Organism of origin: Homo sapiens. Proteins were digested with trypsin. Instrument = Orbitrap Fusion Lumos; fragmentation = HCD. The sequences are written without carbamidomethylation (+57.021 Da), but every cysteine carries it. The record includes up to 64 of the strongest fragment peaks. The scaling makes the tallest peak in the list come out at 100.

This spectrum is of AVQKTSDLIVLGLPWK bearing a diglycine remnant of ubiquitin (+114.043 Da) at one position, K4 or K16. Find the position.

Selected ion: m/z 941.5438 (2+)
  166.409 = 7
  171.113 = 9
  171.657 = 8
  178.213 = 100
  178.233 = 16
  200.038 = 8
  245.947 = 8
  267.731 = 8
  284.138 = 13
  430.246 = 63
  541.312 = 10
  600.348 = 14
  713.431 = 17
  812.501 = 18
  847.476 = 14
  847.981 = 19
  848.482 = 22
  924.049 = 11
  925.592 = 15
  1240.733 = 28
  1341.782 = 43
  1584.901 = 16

K4 carries the modification: AVQK(+114.04)TSDLIVLGLPWK. K4 accounts for y_3+ at 430.246, y_11+ at 1240.733 and y_12+ at 1341.782, which K16 cannot do.

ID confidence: almost certain
Fragment assignments: {"b_2+": 171.11, "internal PW": 284.14, "y_3+": 430.25, "b_4+": 541.31, "y_5+": 600.35, "y_6+": 713.43, "y_7+": 812.50, "y_14-H2O++": 847.48, "y_14-NH3++": 847.98, "y_14-NH3++ M+1": 848.48, "y_8+": 925.59, "y_11+": 1240.73, "y_12+": 1341.78}